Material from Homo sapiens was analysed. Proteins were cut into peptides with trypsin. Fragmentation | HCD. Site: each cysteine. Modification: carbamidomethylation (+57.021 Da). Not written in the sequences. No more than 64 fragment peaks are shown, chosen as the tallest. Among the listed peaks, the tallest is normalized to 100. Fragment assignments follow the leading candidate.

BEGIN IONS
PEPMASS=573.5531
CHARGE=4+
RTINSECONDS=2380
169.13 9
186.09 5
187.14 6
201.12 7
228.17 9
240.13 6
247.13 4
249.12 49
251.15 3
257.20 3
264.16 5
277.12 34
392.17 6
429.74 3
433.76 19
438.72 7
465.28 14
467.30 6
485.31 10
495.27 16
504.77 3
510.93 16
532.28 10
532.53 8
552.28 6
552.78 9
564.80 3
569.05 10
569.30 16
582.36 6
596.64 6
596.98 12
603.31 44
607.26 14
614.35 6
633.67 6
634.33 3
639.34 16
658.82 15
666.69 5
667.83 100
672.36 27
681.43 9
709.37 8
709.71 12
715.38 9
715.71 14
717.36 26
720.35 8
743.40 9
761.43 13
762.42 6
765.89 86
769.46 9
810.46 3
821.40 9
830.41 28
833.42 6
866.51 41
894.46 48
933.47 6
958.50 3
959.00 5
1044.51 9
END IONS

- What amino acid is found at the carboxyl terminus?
  Arginine (R).

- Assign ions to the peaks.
  201.12 -> internal IS, 228.17 -> internal VK, 249.12 -> a2, 257.20 -> internal KK, 277.12 -> b2, 392.17 -> y3, 429.74 -> b7 2+, 485.31 -> internal EVKK, 495.27 -> y8 2+, 510.93 -> y13 3+, 552.78 -> y9 2+, 569.05 -> p-H2O 4+, 569.30 -> p-NH3 4+, 596.64 -> y15 3+, 596.98 -> y15 3+ M+1, 603.31 -> y10 2+, 607.26 -> y5, 639.34 -> y16 3+, 658.82 -> y11-H2O 2+, 667.83 -> y11 2+, 672.36 -> y17 3+, 715.38 -> y18 3+, 715.71 -> y18 3+ M+1, 717.36 -> y12 2+, 720.35 -> y6, 743.40 -> b6-H2O, 761.43 -> b6, 765.89 -> y13 2+, 821.40 -> y14-H2O 2+, 830.41 -> y14 2+, 833.42 -> y7, 894.46 -> y15 2+, 958.50 -> y16 2+, 959.00 -> y16 2+ M+1

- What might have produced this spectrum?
  1. FEVKKEPVETDRIISQCGR, probability 0.99

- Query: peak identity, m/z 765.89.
  m/z 765.89 is identified as y13 2+, representing the last 13 residues (PVETDRIISQCGR), charge 2+.